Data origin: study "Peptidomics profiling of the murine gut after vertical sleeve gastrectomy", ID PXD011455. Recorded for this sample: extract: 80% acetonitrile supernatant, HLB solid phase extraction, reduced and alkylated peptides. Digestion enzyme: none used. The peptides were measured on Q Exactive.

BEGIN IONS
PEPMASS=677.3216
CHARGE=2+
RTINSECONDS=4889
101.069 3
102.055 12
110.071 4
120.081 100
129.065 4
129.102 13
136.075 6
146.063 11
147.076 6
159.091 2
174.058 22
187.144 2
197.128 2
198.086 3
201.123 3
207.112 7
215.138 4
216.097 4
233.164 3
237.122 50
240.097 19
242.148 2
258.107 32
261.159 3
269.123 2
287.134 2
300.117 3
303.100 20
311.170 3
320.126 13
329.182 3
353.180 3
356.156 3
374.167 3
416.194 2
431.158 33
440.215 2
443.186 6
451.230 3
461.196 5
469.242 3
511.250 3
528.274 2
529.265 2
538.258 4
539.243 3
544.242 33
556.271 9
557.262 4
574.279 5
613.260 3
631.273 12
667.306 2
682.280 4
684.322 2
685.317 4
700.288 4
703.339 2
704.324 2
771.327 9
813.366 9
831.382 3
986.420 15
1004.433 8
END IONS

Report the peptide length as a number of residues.
The peptide has 12 residues.

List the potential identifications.
  [Acetyl]-MEQLSSANTLFA (99%)

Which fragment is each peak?
120.081 = imm. F, 237.122 = y2, 544.242 = b4, 431.158 = b3, 258.107 = internal EQ, 174.058 = b1, 303.100 = b2, 240.097 = internal EQ-H2O, 986.420 = b9-H2O, 631.273 = b5, 102.055 = imm. E, 146.063 = a1, 771.327 = b7-H2O, 1004.433 = b9, 216.097 = internal NT, 700.288 = b6-H2O, 215.138 = internal TL, 613.260 = b5-H2O, 233.164 = internal LF-CO, 374.167 = internal SANT, 201.123 = internal LS, 329.182 = internal QLS, 311.170 = internal QLS-H2O, 261.159 = internal LF, 198.086 = internal NT-H2O, 287.134 = internal ANT, 242.148 = internal QL, 269.123 = internal ANT-H2O, 187.144 = internal TL-CO, 197.128 = internal TL-H2O